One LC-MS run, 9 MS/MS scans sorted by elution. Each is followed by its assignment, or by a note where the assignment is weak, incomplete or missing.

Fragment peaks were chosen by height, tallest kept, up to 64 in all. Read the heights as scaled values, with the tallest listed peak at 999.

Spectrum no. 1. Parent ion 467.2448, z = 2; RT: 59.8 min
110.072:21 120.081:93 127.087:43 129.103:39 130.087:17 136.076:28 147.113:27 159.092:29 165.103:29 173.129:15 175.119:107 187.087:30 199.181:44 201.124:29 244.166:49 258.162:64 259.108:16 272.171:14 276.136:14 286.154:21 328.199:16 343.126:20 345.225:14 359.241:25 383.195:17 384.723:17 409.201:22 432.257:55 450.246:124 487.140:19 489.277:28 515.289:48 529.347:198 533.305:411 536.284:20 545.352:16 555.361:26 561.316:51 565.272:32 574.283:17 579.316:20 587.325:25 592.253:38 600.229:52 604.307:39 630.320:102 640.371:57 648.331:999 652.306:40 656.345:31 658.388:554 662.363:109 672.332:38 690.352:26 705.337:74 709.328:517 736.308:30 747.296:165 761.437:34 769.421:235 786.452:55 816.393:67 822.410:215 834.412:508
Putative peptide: VWDTSGLR
Estimated probability: 99%
Next best: none found
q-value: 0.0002; Neutral mass: 932.475 Da
Fragment ions: [(159.092, "imm(W)"), (175.119, "y1"), (258.162, "a2"), (286.154, "b2"), (328.199, "y3-NH3"), (345.225, "y3"), (432.257, "y4"), (533.305, "y5"), (630.320, "y6-H2O"), (648.331, "y6"), (816.393, "y7-H2O"), (834.412, "y7")]

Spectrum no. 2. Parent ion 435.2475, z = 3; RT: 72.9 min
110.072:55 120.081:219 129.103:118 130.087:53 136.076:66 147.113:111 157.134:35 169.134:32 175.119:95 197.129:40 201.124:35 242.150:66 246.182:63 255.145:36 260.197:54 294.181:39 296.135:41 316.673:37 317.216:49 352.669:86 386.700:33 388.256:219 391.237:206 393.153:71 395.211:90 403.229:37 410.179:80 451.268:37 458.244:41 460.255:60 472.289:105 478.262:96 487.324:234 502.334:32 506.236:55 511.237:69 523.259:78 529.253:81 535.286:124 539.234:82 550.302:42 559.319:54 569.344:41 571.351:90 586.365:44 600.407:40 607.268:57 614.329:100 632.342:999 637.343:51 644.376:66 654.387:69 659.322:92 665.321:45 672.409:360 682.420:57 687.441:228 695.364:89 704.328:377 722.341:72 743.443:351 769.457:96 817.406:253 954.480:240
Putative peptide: PAKYEDIVAAVK
Estimated probability: 90%
Next best: none found
Neutral mass: 1302.721 Da
Fragment ions: [(129.103, "y1-H2O"), (130.087, "y1-NH3"), (136.076, "imm(Y)"), (147.113, "y1"), (242.150, "VAA internal"), (246.182, "y2"), (317.216, "y3"), (352.669, "b6++"), (388.256, "y4"), (460.255, "b4"), (487.324, "y5"), (559.319, "y10-H2O++"), (600.407, "y6"), (704.328, "b6"), (817.406, "b7")]

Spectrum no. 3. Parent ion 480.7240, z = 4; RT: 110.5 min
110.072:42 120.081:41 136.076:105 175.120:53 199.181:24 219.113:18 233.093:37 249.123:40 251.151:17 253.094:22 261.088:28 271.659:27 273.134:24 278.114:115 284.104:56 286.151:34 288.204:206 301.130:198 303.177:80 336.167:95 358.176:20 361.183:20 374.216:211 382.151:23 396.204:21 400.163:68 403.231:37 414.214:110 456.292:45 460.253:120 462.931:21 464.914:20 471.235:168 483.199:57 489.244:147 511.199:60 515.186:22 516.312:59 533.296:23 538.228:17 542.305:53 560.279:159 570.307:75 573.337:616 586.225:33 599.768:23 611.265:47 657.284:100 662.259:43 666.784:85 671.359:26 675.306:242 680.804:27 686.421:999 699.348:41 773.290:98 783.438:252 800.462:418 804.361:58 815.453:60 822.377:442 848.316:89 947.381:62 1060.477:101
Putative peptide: YHLGVEFDHFDADAQR
Estimated probability: 99%
Next best: none found
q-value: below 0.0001; Neutral mass: 1918.867 Da
Fragment ions: [(110.072, "imm(H)"), (120.081, "imm(F)"), (136.076, "imm(Y)"), (175.120, "y1"), (273.134, "a2"), (286.151, "y2-NH3"), (301.130, "b2"), (303.177, "y2"), (374.216, "y3"), (396.204, "b3-H2O"), (400.163, "FDH internal"), (414.214, "b3"), (471.235, "b4"), (489.244, "y4"), (515.186, "DHFD internal"), (560.279, "y5"), (570.307, "b5"), (611.265, "y10++"), (666.784, "y11-H2O++"), (675.306, "y6"), (680.804, "b11++"), (699.348, "b6"), (804.361, "y7-H2O"), (822.377, "y7")]

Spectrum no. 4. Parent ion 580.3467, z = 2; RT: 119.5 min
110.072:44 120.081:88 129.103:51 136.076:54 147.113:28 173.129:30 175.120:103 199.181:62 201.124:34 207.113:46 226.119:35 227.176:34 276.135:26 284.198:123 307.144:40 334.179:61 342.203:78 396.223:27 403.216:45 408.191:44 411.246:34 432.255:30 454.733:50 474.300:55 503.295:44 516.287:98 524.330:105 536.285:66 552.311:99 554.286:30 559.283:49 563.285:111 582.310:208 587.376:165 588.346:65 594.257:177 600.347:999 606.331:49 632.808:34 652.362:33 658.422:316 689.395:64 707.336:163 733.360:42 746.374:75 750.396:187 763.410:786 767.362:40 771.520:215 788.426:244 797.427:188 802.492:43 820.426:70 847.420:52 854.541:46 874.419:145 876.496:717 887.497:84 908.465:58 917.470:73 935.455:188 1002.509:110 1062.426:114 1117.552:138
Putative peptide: GLILYPATVGR
Estimated probability: 99%
Next best: none found
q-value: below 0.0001; Neutral mass: 1158.679 Da
Fragment ions: [(136.076, "imm(Y)"), (175.120, "y1"), (284.198, "b3"), (432.255, "y4"), (503.295, "y5"), (600.347, "y6"), (763.410, "y7"), (876.496, "y8")]
Another precursor seems to contribute: ISQFFDDVEAGKIDR (3+, m/z 580.63): b2 201.124, y5 588.346, y7 788.426, y8 887.497, y10 1117.552

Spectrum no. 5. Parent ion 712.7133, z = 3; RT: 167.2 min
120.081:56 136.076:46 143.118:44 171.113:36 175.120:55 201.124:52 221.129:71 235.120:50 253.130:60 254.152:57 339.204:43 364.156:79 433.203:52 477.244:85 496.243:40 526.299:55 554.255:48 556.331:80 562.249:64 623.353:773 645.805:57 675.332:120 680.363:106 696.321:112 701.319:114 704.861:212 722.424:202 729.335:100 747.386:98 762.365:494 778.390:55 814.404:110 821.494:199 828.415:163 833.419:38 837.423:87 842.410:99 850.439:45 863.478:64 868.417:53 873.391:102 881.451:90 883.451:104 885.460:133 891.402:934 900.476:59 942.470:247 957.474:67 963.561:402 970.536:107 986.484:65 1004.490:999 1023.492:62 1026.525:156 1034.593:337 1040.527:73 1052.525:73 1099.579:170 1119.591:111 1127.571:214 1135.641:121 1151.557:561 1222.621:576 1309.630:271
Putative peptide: GLVSIGEEESTAAAVVPHELK
Estimated probability: 90%
Next best: none found
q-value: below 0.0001; Neutral mass: 2135.118 Da
Fragment ions: [(143.118, "a2"), (171.113, "b2"), (339.204, "b4-H2O"), (477.244, "PHEL internal"), (526.299, "y4"), (623.353, "y5"), (722.424, "y6"), (821.494, "y7"), (881.451, "y17-H2O++"), (963.561, "y9"), (1034.593, "y10"), (1135.641, "y11")]

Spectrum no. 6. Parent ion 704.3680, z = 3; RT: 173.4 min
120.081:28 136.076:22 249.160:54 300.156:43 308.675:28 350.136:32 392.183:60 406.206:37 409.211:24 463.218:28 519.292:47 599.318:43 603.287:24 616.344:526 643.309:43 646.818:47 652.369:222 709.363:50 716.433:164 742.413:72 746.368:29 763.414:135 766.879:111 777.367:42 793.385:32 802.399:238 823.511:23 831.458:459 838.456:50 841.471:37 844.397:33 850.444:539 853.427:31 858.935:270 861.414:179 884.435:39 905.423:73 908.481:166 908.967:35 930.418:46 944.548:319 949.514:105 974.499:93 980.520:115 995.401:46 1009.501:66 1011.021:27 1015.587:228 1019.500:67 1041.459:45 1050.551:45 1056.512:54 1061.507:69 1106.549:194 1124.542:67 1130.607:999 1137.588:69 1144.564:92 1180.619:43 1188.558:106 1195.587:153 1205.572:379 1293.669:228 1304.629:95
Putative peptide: LKDQNFDISTVSFPLSSGR
Estimated probability: 99%
Next best: none found
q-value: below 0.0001; Neutral mass: 2110.082 Da
Fragment ions: [(120.081, "imm(F)"), (308.675, "y6++"), (406.206, "y4"), (463.218, "FDIS internal"), (519.292, "y5"), (599.318, "b5"), (616.344, "y6"), (763.414, "y7"), (844.397, "b7-NH3"), (850.444, "y8"), (861.414, "b7"), (949.514, "y9"), (974.499, "b8"), (1050.551, "y10"), (1137.588, "y11"), (1144.564, "b10-H2O")]

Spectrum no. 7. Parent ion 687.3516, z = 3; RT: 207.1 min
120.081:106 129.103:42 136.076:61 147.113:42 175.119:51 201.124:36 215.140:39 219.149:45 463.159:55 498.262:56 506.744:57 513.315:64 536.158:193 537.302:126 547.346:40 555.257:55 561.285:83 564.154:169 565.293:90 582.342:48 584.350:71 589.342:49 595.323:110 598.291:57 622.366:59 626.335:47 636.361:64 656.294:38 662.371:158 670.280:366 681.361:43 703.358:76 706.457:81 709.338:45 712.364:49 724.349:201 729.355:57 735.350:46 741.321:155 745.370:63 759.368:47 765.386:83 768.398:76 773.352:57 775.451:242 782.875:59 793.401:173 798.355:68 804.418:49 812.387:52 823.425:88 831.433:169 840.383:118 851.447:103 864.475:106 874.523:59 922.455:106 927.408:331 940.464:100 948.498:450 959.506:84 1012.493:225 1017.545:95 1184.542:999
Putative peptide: YEKPPFSYNALIM[Oxidation]MAIR
Estimated probability: 25%
Next best: YEKPPFSYNALIMM[Oxidation]AIR, 25%; KHATSGLDDLRTSFNEIR, 5%; anything else, 45%
Neutral mass: 2059.033 Da
Fragment ions, taking the likeliest candidate: [(120.081, "imm(F)"), (136.076, "imm(Y)"), (175.119, "y1"), (506.744, "b8++"), (555.257, "b9-NH3++"), (598.291, "b5-NH3"), (703.358, "b12-H2O++"), (712.364, "b12++"), (745.370, "b6-NH3"), (940.464, "y16-NH3++"), (1012.493, "b8")]

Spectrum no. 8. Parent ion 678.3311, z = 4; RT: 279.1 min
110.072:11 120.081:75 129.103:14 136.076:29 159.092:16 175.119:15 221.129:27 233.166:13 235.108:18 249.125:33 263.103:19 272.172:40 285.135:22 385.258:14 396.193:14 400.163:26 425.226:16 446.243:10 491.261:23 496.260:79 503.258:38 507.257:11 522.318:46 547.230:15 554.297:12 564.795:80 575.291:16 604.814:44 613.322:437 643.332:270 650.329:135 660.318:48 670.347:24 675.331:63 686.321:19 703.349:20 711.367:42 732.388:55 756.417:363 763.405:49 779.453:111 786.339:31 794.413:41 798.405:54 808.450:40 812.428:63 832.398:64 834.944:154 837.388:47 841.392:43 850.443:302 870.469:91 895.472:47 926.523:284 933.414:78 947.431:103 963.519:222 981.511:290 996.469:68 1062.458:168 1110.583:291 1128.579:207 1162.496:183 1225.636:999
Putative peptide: FDGDLTHFFEYIPFSDKEHLPR
Estimated probability: 99%
Next best: none found
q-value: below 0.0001; Neutral mass: 2709.295 Da
Fragment ions: [(110.072, "imm(H)"), (120.081, "imm(F)"), (136.076, "imm(Y)"), (175.119, "y1"), (235.108, "a2"), (263.103, "b2"), (272.172, "y2"), (385.258, "y3"), (491.261, "y8++"), (522.318, "y4"), (564.795, "y9++"), (604.814, "y10-NH3++"), (613.322, "y10++"), (779.453, "y6"), (786.339, "b7"), (933.414, "b8"), (981.511, "y8"), (1110.583, "y9-H2O"), (1128.579, "y9"), (1225.636, "y10")]
Another precursor seems to contribute: FHDFLGDSWGILFSHPR (3+, m/z 677.67): b2 285.135, b3 400.163, y4 496.260, b4 547.230, y5 643.332, b5 660.318, y6 756.417, y8 926.523, b10 1162.496

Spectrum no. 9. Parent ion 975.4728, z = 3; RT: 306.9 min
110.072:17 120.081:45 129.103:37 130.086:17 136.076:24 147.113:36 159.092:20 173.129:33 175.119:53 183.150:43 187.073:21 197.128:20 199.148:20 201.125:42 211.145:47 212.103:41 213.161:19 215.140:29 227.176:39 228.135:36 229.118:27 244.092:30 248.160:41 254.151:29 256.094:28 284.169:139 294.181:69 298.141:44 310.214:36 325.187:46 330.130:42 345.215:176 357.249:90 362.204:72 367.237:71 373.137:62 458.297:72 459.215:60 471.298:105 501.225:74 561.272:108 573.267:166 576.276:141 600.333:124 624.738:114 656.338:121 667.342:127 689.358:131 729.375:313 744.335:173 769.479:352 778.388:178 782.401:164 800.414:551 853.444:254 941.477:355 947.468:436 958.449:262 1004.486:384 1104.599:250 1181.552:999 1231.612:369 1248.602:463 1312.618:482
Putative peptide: DSAGNIQC[Carbamidomethyl]RPIVSTIMSM[Oxidation]FAEENPLK
Estimated probability: 80%
Next best: DSAGNIQC[Carbamidomethyl]RPIVSTIM[Oxidation]SMFAEENPLK, 10%
Neutral mass: 2923.397 Da
Fragment ions, taking the likeliest candidate: [(120.081, "imm(F)"), (129.103, "y1-H2O"), (130.086, "y1-NH3"), (147.113, "y1"), (256.094, "b3-H2O"), (310.214, "PIV internal"), (325.187, "NPL internal"), (330.130, "AEE internal"), (357.249, "y3"), (373.137, "EEN internal"), (471.298, "y4"), (600.333, "y5"), (656.338, "b12++"), (729.375, "y6"), (782.401, "y7-H2O"), (800.414, "y7"), (947.468, "y8"), (1181.552, "y10"), (1231.612, "y21-H2O++")]

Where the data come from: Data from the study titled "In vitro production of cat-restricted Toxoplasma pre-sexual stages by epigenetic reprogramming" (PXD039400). Species in the dataset: Homo sapiens and Toxoplasma gondii RH. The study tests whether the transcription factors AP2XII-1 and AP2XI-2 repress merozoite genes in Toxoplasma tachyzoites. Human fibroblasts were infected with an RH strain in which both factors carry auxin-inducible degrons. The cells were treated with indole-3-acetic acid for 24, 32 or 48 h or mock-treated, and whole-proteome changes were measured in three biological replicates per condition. Recorded for this sample: strain: RH AP2XII-1 mAID / AP2XI-2 mAID; material: infected human foreskin fibroblast cells; genotype: AP2XII-1 and AP2XI-2 conditional double knockdown (auxin-inducible degron); treatment: indole-3-acetic acid (AP2 depletion); time: 48 h; medium: DMEM with 10% fetal bovine serum. The sample was digested using trypsin. Acquisition instrument: Q Exactive HF.